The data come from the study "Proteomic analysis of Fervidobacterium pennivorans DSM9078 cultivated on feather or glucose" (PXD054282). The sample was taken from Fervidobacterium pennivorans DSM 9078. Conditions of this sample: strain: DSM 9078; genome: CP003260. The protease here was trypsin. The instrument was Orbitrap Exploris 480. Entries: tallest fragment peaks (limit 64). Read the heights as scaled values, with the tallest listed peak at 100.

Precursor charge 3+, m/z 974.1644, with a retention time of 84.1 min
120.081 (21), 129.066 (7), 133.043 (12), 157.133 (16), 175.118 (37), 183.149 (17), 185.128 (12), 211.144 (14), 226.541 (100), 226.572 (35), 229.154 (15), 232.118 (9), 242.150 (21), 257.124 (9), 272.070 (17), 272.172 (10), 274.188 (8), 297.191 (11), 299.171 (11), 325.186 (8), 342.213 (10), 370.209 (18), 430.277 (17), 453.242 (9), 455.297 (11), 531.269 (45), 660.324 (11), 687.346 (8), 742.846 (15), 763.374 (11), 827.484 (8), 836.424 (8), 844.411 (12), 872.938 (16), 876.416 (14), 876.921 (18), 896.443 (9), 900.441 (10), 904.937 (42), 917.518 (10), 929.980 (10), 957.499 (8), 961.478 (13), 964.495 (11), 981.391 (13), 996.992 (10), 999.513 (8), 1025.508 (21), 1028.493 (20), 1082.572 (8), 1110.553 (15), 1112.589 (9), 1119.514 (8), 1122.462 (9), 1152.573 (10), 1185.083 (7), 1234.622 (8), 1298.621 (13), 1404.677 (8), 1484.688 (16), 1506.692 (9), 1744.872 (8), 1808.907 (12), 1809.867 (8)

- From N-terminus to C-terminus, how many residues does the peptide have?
  Number of residues: 32.

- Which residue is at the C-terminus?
  Residue: arginine (R).

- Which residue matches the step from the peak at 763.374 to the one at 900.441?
  The match is histidine (H): gap 137.067, residue mass 137.059.

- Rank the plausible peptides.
  AIGAGLAM[+15.9949]GIGAIGPGIGEGNVGAHAM[+15.9949]DAIAR, probability 0.99

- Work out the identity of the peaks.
  157.13 is a2; 175.12 is y1; 185.13 is b2; 242.15 is b3; 299.17 is int. IGAG; 325.19 is int. IGPG; 342.21 is y3-NH3; 370.21 is b5; 430.28 is y4; 742.85 is y15++; 763.37 is y7; 872.94 is y19-CH4SO++; 876.42 is y18++; 876.92 is y18++ M+1; 900.44 is y8; 904.94 is y19++; 961.48 is y20++; 964.50 is y10-CH4SO; 996.99 is y21++; 1025.51 is y22++; 1028.49 is y10; 1110.55 is y24++; 1234.62 is y13-CH4SO; 1298.62 is y13; 1484.69 is y15; 1744.87 is y19-CH4SO